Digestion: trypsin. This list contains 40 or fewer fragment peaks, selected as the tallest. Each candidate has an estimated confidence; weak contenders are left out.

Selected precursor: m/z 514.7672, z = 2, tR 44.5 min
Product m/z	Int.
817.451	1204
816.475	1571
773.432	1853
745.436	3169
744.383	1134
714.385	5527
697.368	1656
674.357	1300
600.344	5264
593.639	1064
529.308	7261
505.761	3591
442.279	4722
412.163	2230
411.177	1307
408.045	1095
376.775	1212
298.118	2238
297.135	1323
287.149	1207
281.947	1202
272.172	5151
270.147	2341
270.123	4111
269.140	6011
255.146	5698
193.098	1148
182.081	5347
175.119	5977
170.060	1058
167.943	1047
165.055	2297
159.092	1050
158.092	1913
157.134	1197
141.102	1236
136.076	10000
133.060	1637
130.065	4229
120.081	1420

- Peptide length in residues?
  It has 9 residues.

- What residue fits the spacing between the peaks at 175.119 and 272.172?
  The peaks are 97.053 apart, matching proline (P) with residue mass 97.053.

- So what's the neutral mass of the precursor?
  Neutral mass: 1027.520 Da; formula: (m/z − 1.00728) × 2.

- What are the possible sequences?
  QWNASGLPR
Estimated probability: 0.99
Not ruled out: n/a

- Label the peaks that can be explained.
  * 158.092 = y1-NH3
* 159.092 = imm. W
* 175.119 = y1
* 255.146 = y2-NH3
* 272.172 = y2
* 287.149 = a2
* 297.135 = b2-H2O
* 298.118 = b2-NH3
* 411.177 = b3-H2O
* 412.163 = b3-NH3
* 442.279 = y4
* 505.761 = precursor-H2O(2+)
* 529.308 = y5
* 600.344 = y6
* 697.368 = y7-NH3
* 714.385 = y7

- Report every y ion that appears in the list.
  y1, y2, y4, y5, y6 and y7.

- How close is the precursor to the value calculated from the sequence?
  Expected m/z 514.7672; deviation -0.1 ppm.